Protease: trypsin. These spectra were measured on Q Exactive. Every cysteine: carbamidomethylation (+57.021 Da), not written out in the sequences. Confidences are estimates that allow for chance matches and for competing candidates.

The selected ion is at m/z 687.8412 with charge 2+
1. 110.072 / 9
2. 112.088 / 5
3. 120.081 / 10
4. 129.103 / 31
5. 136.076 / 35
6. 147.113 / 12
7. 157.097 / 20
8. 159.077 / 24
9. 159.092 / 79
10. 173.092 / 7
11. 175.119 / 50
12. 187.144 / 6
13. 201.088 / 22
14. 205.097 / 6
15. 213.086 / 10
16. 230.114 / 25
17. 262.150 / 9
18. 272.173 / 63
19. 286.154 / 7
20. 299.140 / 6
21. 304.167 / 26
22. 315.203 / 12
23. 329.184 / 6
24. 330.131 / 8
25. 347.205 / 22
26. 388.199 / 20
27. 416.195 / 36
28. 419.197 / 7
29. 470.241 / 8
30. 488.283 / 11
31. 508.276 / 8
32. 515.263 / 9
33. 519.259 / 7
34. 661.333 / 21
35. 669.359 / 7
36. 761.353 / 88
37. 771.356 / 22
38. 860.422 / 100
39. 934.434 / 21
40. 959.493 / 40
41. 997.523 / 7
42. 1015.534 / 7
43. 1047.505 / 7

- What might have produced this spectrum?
  TGAWVVGNAGDATR
Chance of being right: 99%

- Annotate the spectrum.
  175.119 (y1 +R), 347.205 (y3 +AT), 519.259 (y5 +GD), 761.353 (y8 +GNA), 860.422 (y9 +V), 959.493 (y10 +V), 159.077 (b2 +TG), 230.114 (b3 +A), 416.195 (b4 +W), 515.263 (b5 +V), 388.199 (a4), 129.103 (int(VG-CO)), 157.097 (int(VG)), 173.092 (int(AT)), 286.154 (int(WV)), 112.088 (immonium R-NH3), 159.092 (immonium W)

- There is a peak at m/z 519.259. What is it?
  m/z: 519.259 | Ion: y5 | Description: the last 5 residues (GDATR), charge 1+

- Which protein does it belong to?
  Hydroxyacylglutathione hydrolase (gloB, A1B8N5), residues 70 to 83.

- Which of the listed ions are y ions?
  y1, y3, y5, y8, y9 and y10.